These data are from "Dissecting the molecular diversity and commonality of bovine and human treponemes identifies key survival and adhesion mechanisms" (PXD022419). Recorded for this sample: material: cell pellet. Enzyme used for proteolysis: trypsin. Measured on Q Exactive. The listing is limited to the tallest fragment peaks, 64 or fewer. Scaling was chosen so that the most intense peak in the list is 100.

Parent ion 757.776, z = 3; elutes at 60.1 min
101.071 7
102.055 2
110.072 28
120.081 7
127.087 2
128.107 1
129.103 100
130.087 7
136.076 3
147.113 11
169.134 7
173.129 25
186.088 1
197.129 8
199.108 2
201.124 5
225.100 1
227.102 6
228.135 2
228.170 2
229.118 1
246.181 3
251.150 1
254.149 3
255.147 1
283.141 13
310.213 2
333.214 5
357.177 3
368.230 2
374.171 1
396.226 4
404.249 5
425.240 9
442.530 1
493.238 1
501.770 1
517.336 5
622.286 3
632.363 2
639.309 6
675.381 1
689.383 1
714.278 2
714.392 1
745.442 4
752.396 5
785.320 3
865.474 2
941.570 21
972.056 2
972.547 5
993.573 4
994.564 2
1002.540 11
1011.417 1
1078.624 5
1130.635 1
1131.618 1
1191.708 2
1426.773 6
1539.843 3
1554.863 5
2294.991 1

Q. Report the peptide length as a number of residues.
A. Residue count: 21.

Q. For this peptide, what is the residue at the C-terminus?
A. Lysine, K.

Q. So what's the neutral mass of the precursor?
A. First m/z − 1.00728, then × 3: 2270.306 Da.

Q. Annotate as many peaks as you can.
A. y1-H2O 129.103, Imm-H 110.072, a2 173.129, y9 941.570, internal PGQ 283.141, y1 147.113, internal PVID 425.240, y1-NH3 130.087, Imm-Q 101.071, internal PGQLNE 639.309, y4 404.249, y10 1078.624, b2 201.124, y3 333.214, y5 517.336, y7 745.442, internal PGQL 396.226, y2 246.181, internal LNE 357.177, y18 2+ 972.056, y2-H2O 228.170, Imm-E 102.055, y6 632.363, internal PVI 310.213, y11 1191.708

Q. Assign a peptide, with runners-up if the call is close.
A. TVKPGQLNEILHPVIDIASVK [almost certain]

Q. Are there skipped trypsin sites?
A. Missed cleavages: none.

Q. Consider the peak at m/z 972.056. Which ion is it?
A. At m/z 972.056: y18 2+, corresponding to the last 18 residues (PGQLNEILHPVIDIASVK), charge 2+.

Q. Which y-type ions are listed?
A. y1, y2, y3, y4, y5, y6, y7, y9, y10, y11 and y18.

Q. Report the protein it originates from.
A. Pyruvate, phosphate dikinase (FUT82_10535, A0AAE6IU69, Treponema phagedenis), residues 348 to 368 (other genes whose proteins hold it: 1).